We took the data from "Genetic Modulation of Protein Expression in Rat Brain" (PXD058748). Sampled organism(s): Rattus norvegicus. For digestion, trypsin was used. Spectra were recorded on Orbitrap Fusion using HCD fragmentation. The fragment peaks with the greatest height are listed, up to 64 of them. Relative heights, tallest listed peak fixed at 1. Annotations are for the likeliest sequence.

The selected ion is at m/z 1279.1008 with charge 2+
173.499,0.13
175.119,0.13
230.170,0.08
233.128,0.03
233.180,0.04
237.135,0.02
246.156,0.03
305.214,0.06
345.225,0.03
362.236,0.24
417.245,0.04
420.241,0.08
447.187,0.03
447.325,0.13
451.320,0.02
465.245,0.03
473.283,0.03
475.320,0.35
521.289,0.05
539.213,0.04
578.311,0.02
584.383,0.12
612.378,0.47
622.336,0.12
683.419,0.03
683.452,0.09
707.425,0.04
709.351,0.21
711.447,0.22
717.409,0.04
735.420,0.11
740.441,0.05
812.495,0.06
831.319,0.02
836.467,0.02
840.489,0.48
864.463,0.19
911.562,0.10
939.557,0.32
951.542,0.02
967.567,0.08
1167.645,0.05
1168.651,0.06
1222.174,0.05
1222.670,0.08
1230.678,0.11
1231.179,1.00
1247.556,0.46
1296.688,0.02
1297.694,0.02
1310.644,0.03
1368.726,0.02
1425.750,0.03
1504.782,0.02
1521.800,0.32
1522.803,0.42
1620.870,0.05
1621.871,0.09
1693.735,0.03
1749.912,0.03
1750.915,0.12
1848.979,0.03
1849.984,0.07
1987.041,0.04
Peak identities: 1247.556: y9, 709.351: y5, 864.463: b5, 175.119: y1, 622.336: b3, 735.420: b4, 420.241: b1, 305.214: whole tag, 521.289: b2, 417.245: y3, 707.425: a4, 717.409: b4-H2O, 1310.644: b9, 1693.735: y13, 836.467: a5
Possible identities:
#1 [+304.2071]-DTTLEPYADPYYDYEIER, probability 0.99
Molecular formula: C110[13C]7H166N22[15N]2O40 | Calculated monoisotopic mass: 2556.1869 Da | Precursor mass error: +0.1 ppm | Backbone bonds with an ion: 9 of 17 | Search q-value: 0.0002 | Order not shown by the fragments: P6-D9, P10-D13, Y14-E15, I16-E17